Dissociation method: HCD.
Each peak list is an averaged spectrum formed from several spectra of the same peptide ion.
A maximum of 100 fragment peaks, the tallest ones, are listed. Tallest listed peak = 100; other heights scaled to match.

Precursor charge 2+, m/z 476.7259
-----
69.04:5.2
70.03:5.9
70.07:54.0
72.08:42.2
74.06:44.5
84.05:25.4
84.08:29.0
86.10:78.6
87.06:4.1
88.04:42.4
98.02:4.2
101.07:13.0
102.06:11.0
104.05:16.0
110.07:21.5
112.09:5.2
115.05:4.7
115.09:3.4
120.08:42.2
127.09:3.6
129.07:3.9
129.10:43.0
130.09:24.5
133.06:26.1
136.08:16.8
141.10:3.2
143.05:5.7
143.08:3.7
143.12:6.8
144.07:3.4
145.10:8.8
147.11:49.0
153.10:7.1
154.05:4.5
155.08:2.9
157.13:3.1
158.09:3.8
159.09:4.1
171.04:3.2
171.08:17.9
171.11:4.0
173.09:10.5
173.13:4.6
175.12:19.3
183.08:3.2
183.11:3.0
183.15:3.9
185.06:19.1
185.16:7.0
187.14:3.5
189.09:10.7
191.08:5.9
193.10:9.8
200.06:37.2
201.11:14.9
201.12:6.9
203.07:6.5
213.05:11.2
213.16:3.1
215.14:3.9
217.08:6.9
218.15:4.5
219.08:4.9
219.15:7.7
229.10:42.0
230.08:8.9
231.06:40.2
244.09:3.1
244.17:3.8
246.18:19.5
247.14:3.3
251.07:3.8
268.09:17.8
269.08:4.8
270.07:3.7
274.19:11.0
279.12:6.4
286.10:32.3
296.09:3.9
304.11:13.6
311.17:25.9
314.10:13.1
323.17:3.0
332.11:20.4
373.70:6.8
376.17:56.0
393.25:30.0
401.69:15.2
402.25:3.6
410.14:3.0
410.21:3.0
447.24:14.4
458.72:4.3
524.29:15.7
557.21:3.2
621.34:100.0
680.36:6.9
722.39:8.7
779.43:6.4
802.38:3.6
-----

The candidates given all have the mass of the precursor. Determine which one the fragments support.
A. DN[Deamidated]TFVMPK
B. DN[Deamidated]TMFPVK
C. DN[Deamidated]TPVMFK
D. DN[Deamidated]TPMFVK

DN[Deamidated]TPMFVK, choice D. Matched ions (b and y): 7 for A, 7 for B, 7 for C and 9 for D.

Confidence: 0.99
Fragment assignments: immonium P (70.07), immonium V (72.08), immonium T (74.06), immonium K-NH3 (84.08), a1 (88.04), immonium M (104.05), immonium F (120.08), y1-H2O (129.10), y1-NH3 (130.09), y1 (147.11), a2 (203.07), b2-H2O (213.05), b2 (231.06), y2 (246.18), a3 (304.11), y5++ (311.17), b3-H2O (314.10), b3 (332.11), PMF internal (376.17), y3 (393.25), y7-H2O++ (410.21), y4 (524.29), y5 (621.34), y6 (722.39)